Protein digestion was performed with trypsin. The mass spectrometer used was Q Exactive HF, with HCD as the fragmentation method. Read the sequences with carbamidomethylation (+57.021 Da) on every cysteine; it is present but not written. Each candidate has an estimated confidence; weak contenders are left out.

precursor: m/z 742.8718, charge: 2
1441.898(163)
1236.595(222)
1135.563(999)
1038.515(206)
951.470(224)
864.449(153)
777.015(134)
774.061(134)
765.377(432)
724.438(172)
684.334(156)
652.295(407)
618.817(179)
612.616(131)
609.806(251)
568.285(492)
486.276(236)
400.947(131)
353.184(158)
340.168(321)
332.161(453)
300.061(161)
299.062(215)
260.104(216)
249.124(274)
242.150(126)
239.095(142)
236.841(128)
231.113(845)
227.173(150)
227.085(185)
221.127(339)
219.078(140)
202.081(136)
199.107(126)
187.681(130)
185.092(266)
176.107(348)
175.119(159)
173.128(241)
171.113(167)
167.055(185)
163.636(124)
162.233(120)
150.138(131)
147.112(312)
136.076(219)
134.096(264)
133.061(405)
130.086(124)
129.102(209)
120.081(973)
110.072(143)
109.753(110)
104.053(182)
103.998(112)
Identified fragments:
y11: 1135.563
imm F: 120.081
b2-H2O: 231.113
y11++: 568.285
b3-H2O: 332.161
y7: 765.377
y6: 652.295
a2: 221.127
y1: 147.112
b2: 249.124
int. PS: 185.092
y12-H2O++: 609.806
y9: 951.470
y12: 1236.595
y1-H2O: 129.102
y10: 1038.515
imm M: 104.053
y12++: 618.817
int. LG: 171.113
y8: 864.449
int. TP: 199.107
y1-NH3: 130.086
Leading candidate: FTTPSSVLGTDTMK
Conf.: 99%
Modified residues: none
Monoisotopic mass: 1483.7228 Da
Precursor mass error: +4.2 ppm
Intensity explained: 57%
Backbone bonds with an ion: 8 of 13
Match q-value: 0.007
Order not shown by the fragments: F1-T2, G9-M13